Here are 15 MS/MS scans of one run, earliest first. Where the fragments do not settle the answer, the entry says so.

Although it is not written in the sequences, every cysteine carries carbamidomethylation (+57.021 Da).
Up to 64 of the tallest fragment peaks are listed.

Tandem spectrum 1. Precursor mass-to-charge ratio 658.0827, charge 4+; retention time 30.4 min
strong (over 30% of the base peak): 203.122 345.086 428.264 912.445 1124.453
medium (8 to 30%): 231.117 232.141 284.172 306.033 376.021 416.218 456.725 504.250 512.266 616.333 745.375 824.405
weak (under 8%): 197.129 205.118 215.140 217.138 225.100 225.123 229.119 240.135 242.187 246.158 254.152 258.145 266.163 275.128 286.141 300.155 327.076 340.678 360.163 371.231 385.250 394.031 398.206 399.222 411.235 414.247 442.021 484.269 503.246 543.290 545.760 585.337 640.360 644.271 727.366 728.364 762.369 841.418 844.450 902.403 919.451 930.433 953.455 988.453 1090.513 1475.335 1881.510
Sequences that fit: no confident match

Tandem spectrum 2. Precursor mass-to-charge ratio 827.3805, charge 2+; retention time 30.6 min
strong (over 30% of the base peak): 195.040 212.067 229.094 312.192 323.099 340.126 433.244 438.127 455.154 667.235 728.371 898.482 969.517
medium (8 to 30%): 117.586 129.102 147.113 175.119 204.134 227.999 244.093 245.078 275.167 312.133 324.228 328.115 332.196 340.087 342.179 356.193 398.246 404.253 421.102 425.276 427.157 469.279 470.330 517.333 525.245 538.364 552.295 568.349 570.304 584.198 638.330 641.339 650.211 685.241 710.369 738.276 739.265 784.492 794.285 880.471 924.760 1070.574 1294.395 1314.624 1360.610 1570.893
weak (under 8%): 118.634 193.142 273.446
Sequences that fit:
- N(-nh3)NQDETAAVSAHTGAGK (25%)
- NN(-nh3)QDETAAVSAHTGAGK (25%)
- NNQ(-nh3)DETAAVSAHTGAGK (20%)
Localization is not certain.
Marked peaks for the leading candidate:
  340.126 b3
  212.067 b2
  728.371 y8
  323.099 b3-NH3
  455.154 b4
  898.482 y10
  433.244 y5
  195.040 b2-NH3
  667.235 b6-H2O
  969.517 y11
  438.127 b4-NH3
  570.304 y6
  738.276 b7-H2O
  1070.574 y12
  204.134 y2
  332.196 y4
  129.102 y1-H2O
  584.198 b5
  641.339 y7
  739.265 b7-NH3
  880.471 y10-H2O
  312.133 a3
  552.295 y6-H2O
  147.113 y1
  710.369 y8-H2O
  245.078 DE internal
  685.241 b6
  427.157 a4
  1314.624 y14
  244.093 QD internal
  275.167 y3

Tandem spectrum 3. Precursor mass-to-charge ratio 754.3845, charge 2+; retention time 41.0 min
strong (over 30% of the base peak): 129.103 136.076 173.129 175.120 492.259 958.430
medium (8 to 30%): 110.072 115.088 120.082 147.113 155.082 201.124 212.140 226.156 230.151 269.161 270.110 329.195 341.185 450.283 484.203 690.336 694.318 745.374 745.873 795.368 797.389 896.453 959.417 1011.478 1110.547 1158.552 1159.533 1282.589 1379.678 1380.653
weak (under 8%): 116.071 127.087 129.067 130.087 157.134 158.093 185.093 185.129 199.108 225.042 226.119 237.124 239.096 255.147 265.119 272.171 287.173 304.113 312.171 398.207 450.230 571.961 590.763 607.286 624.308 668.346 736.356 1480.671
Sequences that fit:
- KPGDVDVEW(diox)FKR (90%)
Calculated monoisotopic mass: 1506.7467 Da
Error: +5.1 ppm
Bonds covered: 9 of 11
Marked peaks:
  175.120 y1
  1379.678 y11
  690.336 y11^2+
  896.453 y6
  1282.589 y10
  270.110 PGD internal
  450.283 y3
  1110.547 y8
  484.203 PGDVD internal
  226.156 b2
  1011.478 y7
  797.389 y5
  120.082 imm. F
  745.873 precursor-NH3^2+
  745.374 precursor-H2O^2+
  398.207 b4
  668.346 y4
  158.093 y1-NH3

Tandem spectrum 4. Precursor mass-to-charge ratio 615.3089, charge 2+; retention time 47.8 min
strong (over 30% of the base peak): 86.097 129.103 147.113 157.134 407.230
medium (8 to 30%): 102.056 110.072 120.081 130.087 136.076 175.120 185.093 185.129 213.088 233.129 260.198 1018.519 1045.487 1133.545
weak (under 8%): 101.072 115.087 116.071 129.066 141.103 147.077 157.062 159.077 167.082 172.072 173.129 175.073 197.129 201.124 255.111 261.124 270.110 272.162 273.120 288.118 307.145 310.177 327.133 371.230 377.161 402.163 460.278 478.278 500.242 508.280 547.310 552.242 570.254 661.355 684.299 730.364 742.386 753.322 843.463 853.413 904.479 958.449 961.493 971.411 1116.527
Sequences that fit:
- LASST(fo)SFTPYK (65%)
- LASS(fo)TSFTPYK (15%)
- LASSTS(fo)FTPYK (10%)
Localization is not certain.
Marked peaks for the leading candidate:
  86.097 imm. L/I
  157.134 a2
  407.230 y3
  129.103 y1-H2O
  147.113 y1
  185.129 b2
  130.087 y1-NH3
  136.076 imm. Y
  1045.487 y9
  120.081 imm. F
  233.129 PY-CO internal
  261.124 PY internal
  310.177 y2
  508.280 y4
  1116.527 y10
  159.077 AS internal
  853.413 y7-H2O
  147.077 SS-CO internal
  742.386 y6
  175.073 SS internal
  958.449 y8
  272.162 b3
  157.062 SS-H2O internal

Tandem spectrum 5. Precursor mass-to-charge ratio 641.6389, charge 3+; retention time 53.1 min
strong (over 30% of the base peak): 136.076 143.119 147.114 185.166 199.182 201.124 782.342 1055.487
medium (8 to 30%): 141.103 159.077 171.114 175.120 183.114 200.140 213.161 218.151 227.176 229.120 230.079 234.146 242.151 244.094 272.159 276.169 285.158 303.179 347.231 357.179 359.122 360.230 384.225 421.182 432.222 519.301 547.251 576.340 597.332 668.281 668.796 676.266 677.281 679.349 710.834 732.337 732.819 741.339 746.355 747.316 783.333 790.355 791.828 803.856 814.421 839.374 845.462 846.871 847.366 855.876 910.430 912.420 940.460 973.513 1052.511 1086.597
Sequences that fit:
- VLNDEVAYHAANIDAAAK + a calcium ion in place of two protons (+37.947 Da) (site open) (40%)
Marked peaks:
  185.166 a2
  201.124 y2-NH3
  147.114 y1
  136.076 imm. Y
  782.342 b14^2+
  213.161 b2
  855.876 y16^2+
  218.151 y2
  847.366 y16-NH3^2+
  360.230 y4
  912.420 y17^2+
  741.339 y14^2+
  732.337 y14-H2O^2+
  272.159 y3-NH3
  846.871 y16-H2O^2+
  200.140 y2-H2O
  359.122 NDE internal

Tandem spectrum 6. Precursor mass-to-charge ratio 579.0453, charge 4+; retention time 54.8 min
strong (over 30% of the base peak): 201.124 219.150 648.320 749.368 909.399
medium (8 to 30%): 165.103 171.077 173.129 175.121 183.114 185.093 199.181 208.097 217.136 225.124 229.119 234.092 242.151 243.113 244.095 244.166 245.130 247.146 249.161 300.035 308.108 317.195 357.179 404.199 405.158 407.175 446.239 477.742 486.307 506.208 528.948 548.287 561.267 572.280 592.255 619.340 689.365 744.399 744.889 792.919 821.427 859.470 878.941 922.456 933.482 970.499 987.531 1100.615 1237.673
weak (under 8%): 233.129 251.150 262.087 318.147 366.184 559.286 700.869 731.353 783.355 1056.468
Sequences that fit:
- LQDISDGPSYHIQGLKDE(me)QR (55%)
- LQDISDGPSYHIQGLKDEQR(me) (15%)
Localization is not certain.
Marked peaks for the leading candidate:
  821.427 y14^2+
  242.151 b2
  922.456 y16^2+
  859.470 y7
  175.121 y1
  987.531 y8
  446.239 y3
  561.267 y4
  619.340 y10^2+
  357.179 b3
  1100.615 y9
  225.124 b2-NH3
  792.919 y13^2+
  689.365 y5
  970.499 y8-NH3
  1237.673 y10
  878.941 y15^2+
  528.948 y13^3+
  700.869 y11^2+

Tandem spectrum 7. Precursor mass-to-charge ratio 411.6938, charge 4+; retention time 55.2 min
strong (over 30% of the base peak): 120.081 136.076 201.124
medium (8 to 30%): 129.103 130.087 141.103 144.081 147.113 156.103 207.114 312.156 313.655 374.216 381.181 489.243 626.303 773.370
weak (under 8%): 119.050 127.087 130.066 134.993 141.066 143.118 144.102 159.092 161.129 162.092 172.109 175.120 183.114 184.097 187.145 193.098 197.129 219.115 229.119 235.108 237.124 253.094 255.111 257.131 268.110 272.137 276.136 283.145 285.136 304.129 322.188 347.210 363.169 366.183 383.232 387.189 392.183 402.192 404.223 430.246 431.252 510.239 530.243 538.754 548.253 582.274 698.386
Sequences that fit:
- DIYASGTYFHDGGAR(me) (70%)
- DIYASGTYFHD(me)GGAR (5%)
Localization is not certain.
Marked peaks for the leading candidate:
  136.076 imm. Y
  201.124 a2
  120.081 imm. F
  374.216 y4
  489.243 y5
  207.114 YA-CO internal
  313.655 y6^2+
  626.303 y6
  773.370 y7
  235.108 YA internal
  387.189 y7^2+
  285.136 FH internal
  229.119 b2
  253.094 HD internal
  172.109 y1-NH3
  538.754 y10-H2O^2+
  392.183 b3

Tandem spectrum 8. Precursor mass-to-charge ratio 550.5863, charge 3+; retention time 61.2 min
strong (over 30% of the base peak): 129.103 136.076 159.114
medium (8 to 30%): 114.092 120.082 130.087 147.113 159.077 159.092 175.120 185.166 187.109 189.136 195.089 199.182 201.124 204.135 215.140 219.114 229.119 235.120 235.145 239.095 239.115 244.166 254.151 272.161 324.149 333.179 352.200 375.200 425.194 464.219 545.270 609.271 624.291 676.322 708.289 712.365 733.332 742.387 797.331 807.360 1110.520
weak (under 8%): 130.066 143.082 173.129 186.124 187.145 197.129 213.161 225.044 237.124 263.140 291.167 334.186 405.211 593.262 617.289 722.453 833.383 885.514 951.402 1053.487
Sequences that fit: no reliable match

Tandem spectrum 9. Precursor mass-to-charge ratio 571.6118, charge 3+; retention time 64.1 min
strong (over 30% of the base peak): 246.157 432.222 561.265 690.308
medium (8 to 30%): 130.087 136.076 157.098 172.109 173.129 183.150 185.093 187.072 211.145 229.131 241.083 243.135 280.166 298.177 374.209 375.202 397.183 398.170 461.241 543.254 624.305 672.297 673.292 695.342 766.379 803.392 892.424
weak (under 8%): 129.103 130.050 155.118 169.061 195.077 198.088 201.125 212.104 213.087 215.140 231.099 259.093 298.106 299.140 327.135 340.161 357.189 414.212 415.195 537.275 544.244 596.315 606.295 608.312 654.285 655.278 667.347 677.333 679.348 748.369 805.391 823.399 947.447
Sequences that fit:
- SPIYYAAGSIEEGEGR(me) (85%)
Calculated monoisotopic mass: 1711.8053 Da
Error: +4.8 ppm
Bonds covered: 13 of 15
Protein: Hydrazine synthase subunit alpha (kuste2861, Q1Q0T2)
Marked peaks:
  690.308 y6
  432.222 y4
  561.265 y5
  246.157 y2
  672.297 y6-H2O
  695.342 b6
  136.076 imm. Y
  298.177 b3
  229.131 y2-NH3
  461.241 b4
  172.109 y1-NH3
  624.305 b5
  173.129 SI-CO internal
  183.150 PI-CO internal
  211.145 PI internal
  374.209 PIY internal
  187.072 EG internal
  241.083 EE-H2O internal
  185.093 b2
  543.254 y5-H2O
  157.098 a2
  803.392 y7
  375.202 y3
  398.170 YYA internal
  892.424 b9-H2O
  280.166 b3-H2O
  243.135 IE internal
  766.379 b7
  299.140 YY-CO internal
  677.333 b6-H2O
  215.140 IE-CO internal
  415.195 y4-NH3
  608.312 PIYYA internal
  823.399 b8
  805.391 b8-H2O
  327.135 YY internal
  259.093 EE internal
  537.275 PIYY internal
  544.244 y5-NH3
  596.315 a5
  947.447 y9
  414.212 y4-H2O
  169.061 EG-H2O internal
  679.348 PIYYAA internal
  748.369 b7-H2O
  231.099 EE-CO internal
  667.347 a6
  201.125 SI internal
  357.189 y3-H2O
  606.295 b5-H2O

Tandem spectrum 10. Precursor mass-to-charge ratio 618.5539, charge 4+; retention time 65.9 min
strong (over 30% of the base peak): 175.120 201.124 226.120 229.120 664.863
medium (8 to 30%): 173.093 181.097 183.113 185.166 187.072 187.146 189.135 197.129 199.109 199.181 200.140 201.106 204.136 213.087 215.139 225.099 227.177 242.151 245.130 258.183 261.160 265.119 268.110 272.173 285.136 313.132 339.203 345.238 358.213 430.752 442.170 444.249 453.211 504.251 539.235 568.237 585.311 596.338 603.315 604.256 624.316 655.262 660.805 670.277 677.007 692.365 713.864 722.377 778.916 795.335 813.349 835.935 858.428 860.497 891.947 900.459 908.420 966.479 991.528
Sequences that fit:
- HYE(me)PMENLDHSIFIEQER(me)R (55%)
- HYE(me)PMENLDHSIFIEQE(me)RR (10%)
- HYE(me)PMENLDHSIFIEQERR(me) (5%)
- HYEPME(me)NLDHSIFIEQER(me)R (5%)
Localization is not certain.
Marked peaks for the leading candidate:
  664.863 y10^2+
  175.120 y1
  722.377 y11^2+
  596.338 y9^2+
  453.211 LDHS internal
  345.238 y2
  900.459 y14^2+
  835.935 y13^2+
  713.864 y11-NH3^2+
  991.528 y7
  585.311 y4-NH3
  778.916 y12^2+
  891.947 y14-NH3^2+

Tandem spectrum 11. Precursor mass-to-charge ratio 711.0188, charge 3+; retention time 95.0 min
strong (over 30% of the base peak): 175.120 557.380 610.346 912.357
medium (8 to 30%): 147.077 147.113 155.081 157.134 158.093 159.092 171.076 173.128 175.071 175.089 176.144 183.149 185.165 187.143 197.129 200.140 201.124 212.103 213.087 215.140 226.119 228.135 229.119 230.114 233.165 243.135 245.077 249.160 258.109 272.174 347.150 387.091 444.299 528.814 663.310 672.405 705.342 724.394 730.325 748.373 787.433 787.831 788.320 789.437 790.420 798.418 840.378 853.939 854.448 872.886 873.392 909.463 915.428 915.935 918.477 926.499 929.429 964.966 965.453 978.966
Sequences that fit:
- SSTQEELDYLRDDLGLVR and a sodium ion in place of a proton (+21.982 Da), position not fixed by the fragments (90%)
Marked peaks:
  610.346 y10^2+
  175.120 y1
  557.380 y5
  912.357 b8
  215.140 EL-CO internal
  787.831 b13^2+
  201.124 LD-CO internal
  873.392 b15^2+ isotope
  929.429 b16^2+
  705.342 precursor-NH3^3+
  158.093 y1-NH3
  444.299 y4
  730.325 b12^2+
  787.433 y7
  147.077 a2
  212.103 TQ-H2O internal
  175.071 b2
  872.886 b15^2+
  724.394 y12^2+
  672.405 y6
  230.114 TQ internal
  926.499 y8-NH3
  243.135 EL internal
  528.814 y9^2+
  258.109 b3-H2O
  229.119 LD internal
  978.966 b17^2+

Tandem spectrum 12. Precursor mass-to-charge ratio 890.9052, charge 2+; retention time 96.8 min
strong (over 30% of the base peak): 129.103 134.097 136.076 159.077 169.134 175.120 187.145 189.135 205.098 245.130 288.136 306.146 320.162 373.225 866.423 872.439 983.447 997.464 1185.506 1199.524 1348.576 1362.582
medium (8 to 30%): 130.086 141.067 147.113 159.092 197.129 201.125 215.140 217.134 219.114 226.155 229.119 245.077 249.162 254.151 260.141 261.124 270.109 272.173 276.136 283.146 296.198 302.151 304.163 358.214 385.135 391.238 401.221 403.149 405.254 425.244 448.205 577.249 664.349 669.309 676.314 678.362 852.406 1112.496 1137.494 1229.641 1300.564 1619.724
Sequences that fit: no peptide assigned

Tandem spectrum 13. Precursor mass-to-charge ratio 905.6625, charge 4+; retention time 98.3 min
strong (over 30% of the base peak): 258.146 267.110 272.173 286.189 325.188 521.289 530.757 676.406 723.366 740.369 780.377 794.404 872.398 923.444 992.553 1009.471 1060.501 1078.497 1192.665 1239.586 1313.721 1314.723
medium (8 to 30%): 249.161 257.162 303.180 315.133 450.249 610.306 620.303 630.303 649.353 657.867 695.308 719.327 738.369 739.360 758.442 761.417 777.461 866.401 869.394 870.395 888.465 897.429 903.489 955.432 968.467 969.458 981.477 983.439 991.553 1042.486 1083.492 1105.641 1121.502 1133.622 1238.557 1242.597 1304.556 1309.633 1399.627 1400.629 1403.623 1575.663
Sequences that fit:
- LPNM(ox)DAVDYTLESHGQTGDVGDLDHEAW(ox)AFAGR (40%)
Marked peaks:
  794.404 y7
  923.444 y8
  780.377 y14^2+
  723.366 y6
  530.757 y9^2+
  872.398 b8
  1060.501 y9
  521.289 y5
  1009.471 y19^2+
  325.188 b3
  739.360 b7-H2O
  1242.597 y23^2+
  303.180 y3
  1121.502 y21^2+
  866.401 y16^2+
  1042.486 y9-H2O
  1403.623 y12
  450.249 y4

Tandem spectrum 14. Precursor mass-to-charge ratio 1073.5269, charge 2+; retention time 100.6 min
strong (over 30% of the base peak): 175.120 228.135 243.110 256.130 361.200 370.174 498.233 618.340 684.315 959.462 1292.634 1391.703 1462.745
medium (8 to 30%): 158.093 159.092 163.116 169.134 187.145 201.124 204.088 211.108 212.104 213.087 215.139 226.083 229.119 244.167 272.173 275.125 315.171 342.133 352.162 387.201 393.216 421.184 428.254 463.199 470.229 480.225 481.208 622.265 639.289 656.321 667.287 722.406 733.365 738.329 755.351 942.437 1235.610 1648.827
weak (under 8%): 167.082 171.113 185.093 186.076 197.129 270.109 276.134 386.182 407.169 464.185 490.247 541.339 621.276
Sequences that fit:
- (fo)-NINQWAVGYIPEDKEWR (70%)
Marked peaks:
  498.233 b4
  1292.634 y10
  959.462 y7
  618.340 y4
  684.315 b5
  256.130 b2
  370.174 b3
  1462.745 y12
  361.200 y2
  1391.703 y11
  243.110 NQ internal
  175.120 y1
  228.135 a2
  755.351 b6
  481.208 b4-NH3
  1235.610 y9
  1648.827 y13
  480.225 b4-H2O
  733.365 y5
  159.092 imm. W
  667.287 b5-NH3
  738.329 b6-NH3
  352.162 b3-H2O
  942.437 y7-NH3
  470.229 PEDK internal
  342.133 PED internal
  158.093 y1-NH3
  656.321 a5
  386.182 QWA internal
  171.113 AV internal
  490.247 y3

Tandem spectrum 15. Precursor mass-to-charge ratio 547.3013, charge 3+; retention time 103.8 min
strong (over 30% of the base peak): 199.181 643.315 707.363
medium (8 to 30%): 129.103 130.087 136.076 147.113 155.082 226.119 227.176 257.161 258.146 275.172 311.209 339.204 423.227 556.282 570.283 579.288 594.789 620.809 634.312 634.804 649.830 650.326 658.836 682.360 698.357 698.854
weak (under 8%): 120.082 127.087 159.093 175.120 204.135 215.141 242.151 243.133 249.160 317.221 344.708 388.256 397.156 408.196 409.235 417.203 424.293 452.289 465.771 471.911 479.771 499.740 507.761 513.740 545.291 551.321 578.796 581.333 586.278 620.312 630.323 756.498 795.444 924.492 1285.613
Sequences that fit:
- LLPGALIELMYIQK + a calcium ion in place of two protons (+37.947 Da) (site open) (90%)
Marked peaks:
  199.181 a2
  707.363 y12^2+
  226.119 PGA internal
  698.854 y12-NH3^2+
  129.103 y1-H2O
  136.076 imm. Y
  658.836 y11^2+
  339.204 LPGA internal
  698.357 y12-H2O^2+
  227.176 b2
  650.326 y11-NH3^2+
  155.082 PG internal
  258.146 y2-NH3
  130.087 y1-NH3
  147.113 y1
  649.830 y11-H2O^2+
  275.172 y2
  257.161 y2-H2O
  682.360 y5
  471.911 y12^3+
  551.321 y4
  452.289 b5
  242.151 IQ internal
  408.196 LMY internal
  424.293 a5
  795.444 y6
  388.256 y3
  630.323 y10^2+
  127.087 PG-CO internal

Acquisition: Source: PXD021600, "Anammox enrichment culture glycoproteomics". Species listed for the study: Candidatus Kuenenia stuttgartensis and Candidatus Brocadia sapporoensis. Experimental condition: material: enrichment culture biomass. Protein digestion was performed with trypsin. Acquisition details: instrument Q Exactive, fragmentation HCD.